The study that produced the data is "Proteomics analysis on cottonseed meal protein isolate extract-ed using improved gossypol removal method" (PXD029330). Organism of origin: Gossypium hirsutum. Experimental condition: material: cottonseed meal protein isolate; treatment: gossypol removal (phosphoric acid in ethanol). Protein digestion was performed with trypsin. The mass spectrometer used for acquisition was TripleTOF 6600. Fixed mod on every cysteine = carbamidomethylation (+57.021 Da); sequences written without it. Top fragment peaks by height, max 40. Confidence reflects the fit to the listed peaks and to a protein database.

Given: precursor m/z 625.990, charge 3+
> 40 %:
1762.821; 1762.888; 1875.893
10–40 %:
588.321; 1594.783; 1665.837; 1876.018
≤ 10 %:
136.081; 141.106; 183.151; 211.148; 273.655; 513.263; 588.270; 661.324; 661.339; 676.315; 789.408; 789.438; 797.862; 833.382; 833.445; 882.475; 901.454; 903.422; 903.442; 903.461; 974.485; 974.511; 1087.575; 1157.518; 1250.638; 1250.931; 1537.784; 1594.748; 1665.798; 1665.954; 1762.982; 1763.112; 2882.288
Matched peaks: 183.151 [a2]; 211.148 [b2]; 273.655 [y4 2+]; 661.324 [y5]; 789.408 [b8]; 903.422 [y7]; 1087.575 [b11]; 1537.784 [y13]; 1594.783 [y14]; 1665.837 [y15]; 1762.888 [y16]
Sequence: IPAGSTVYLANQDNREK (99%)
Theoretical neutral mass: 1874.9486 Da